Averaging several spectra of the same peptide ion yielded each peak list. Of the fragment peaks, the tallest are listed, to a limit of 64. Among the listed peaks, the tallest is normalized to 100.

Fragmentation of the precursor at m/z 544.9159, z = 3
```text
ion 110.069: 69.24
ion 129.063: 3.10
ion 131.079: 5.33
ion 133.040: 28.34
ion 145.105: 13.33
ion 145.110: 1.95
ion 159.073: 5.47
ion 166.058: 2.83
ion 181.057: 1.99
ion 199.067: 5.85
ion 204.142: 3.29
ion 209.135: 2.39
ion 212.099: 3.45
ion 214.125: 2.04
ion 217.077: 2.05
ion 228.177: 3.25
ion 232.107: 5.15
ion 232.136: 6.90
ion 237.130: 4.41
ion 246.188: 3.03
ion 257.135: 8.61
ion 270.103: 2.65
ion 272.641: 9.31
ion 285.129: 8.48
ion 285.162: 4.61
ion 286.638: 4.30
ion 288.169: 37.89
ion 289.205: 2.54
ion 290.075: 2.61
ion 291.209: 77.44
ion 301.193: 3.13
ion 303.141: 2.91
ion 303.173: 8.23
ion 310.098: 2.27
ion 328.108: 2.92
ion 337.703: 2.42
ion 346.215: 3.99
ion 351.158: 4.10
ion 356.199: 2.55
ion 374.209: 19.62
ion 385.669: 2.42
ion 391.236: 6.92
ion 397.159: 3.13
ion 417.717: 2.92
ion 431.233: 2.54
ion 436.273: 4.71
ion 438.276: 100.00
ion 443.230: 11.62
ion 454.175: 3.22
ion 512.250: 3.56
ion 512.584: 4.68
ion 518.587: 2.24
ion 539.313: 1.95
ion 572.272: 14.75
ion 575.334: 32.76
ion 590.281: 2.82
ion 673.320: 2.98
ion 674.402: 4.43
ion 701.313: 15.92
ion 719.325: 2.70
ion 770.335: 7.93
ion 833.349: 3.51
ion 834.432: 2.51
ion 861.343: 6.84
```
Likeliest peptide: [iTRAQ4plex]-SAAS[Phospho]EEC[Carbamidomethyl]VHFK[iTRAQ4plex] [75%] / [iTRAQ4plex]-S[Phospho]AASEEC[Carbamidomethyl]VHFK[iTRAQ4plex] [25%]
Localization is not certain.
Explained peaks, taking the likeliest candidate: y1 = 291.21 | y2 = 438.28 | y3 = 575.33 | y3²⁺ = 288.17 | y4 = 674.40 | y4²⁺ = 337.70 | y5 = 834.43 | y5²⁺ = 417.72 | b1 = 232.14 | b2 = 303.17 | b3 = 374.21 | b2-H2O = 285.16 | b3-H2O = 356.20 | b4-H3PO4 = 443.23 | b5-H3PO4 = 572.27 | b7-H3PO4 = 861.34 | a1 = 204.14 | a3 = 346.22 | parent-H3PO4³⁺ = 512.25 | internal VH-CO = 209.14 | internal VH = 237.13 | internal HF-CO = 257.14 | internal HF = 285.13 | internal EC[Carbamidomethyl] = 290.08 | internal C[Carbamidomethyl]VH = 397.16 | immonium H = 110.07 | immonium C(cam) = 133.04 | cleaved tag = 145.11 | parent-H3PO4³⁺ 13C = 512.58

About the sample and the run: The sample was sourced from Plasmodium falciparum. For these spectra the fragmentation method was HCD.